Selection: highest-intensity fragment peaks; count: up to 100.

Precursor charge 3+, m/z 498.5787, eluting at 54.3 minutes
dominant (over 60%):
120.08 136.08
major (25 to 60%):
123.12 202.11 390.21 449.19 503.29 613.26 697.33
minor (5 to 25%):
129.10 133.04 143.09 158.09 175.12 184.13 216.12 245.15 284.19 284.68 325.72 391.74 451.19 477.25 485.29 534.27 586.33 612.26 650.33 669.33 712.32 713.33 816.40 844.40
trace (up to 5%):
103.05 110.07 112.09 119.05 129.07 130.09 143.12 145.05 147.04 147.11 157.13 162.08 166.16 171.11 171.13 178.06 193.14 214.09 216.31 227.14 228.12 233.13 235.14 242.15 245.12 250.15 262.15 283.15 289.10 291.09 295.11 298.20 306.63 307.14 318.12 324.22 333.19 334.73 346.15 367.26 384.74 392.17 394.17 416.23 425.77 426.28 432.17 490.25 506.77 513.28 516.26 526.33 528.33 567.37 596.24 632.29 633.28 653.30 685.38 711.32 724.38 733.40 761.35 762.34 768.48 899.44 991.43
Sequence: REFTYFM[Oxidation]LGASR
Certainty: 99%
Modified residues: oxidation on M7; Formula: C67H100N18O19S; Matched intensity: 48%; From protein: Cytochrome b-c1 complex subunit Rieske, mitochondrial (QCR, D7FK16); Position in protein: 88-99; Organism: Ectocarpus siliculosus; Order not fixed by the main ion series: R1-T4
Identified fragments: imm R-17 at 112.09; imm F at 120.08; internal-GA at 129.07; imm Y at 136.08; internal-LG-28 at 143.12; y1-17 at 158.09; internal-LG at 171.11; y1 at 175.12; internal-LGA at 242.15; y2-17 at 245.12; y2 at 262.15; internal-FM[Oxidation] at 295.11; y3 at 333.19; y4 at 390.21; prec-64^3 at 477.25; y5-18 at 485.29; y5 at 503.29; b4-18 at 516.26; b4 at 534.27; y6-64 at 586.33; y6 at 650.33; a5 at 669.33; b5 at 697.33; y7-64 at 733.40; a6 at 816.40; b6 at 844.40; b7 at 991.43

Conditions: Sample: Ectocarpus siliculosus. Recorded for this sample: strain: Ec32; material: histones from isolated nuclei; extract: acid-extracted histones, SDS-PAGE gel band, protease digest. Proteolysis was carried out with trypsin. Spectra were acquired by HCD fragmentation; the instrument was Q Exactive HF-X.